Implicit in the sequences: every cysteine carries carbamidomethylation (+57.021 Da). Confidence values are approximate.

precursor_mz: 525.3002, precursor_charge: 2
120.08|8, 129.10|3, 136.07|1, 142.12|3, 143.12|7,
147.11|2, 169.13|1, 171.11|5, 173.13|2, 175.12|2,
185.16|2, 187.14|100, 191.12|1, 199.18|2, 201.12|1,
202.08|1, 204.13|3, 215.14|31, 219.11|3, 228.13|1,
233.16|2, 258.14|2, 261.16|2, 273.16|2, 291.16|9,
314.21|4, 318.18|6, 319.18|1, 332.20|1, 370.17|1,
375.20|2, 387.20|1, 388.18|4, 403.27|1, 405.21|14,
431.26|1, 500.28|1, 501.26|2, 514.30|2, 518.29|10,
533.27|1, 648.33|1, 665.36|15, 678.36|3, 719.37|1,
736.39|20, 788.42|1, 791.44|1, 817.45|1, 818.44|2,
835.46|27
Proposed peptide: TIVAFLNSGK - secure
PTMs: none | Formula: C48H80N12O14 | Theoretical neutral mass: 1048.5917 Da | Precursor mass error: -5.6 ppm | Observed mass: 1048.586 Da
Peak annotations: 120.08: immonium F; 129.10: y1-H2O; 143.12: int. VA-CO; 147.11: y1; 171.11: int. VA; 187.14: a2; 191.12: int. AF-CO; 202.08: int. NS; 204.13: y2; 215.14: b2; 219.11: int. AF; 228.13: int. LN; 233.16: int. FL-CO; 261.16: int. FL; 273.16: y3-H2O; 291.16: y3; 314.21: b3; 318.18: int. VAF; 332.20: int. AFL; 375.20: int. FLN; 387.20: y4-H2O; 388.18: y4-NH3; 405.21: y4; 431.26: int. IVAF; 500.28: y5-H2O; 501.26: y5-NH3; 514.30: b5-H2O; 518.29: y5; 648.33: y6-NH3; 665.36: y6; 719.37: y7-NH3; 736.39: y7; 817.45: y8-H2O; 818.44: y8-NH3; 835.46: y8

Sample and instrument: Digestion: trypsin. For these measurements the instrument was Orbitrap Exploris 480 and fragmentation was done by HCD.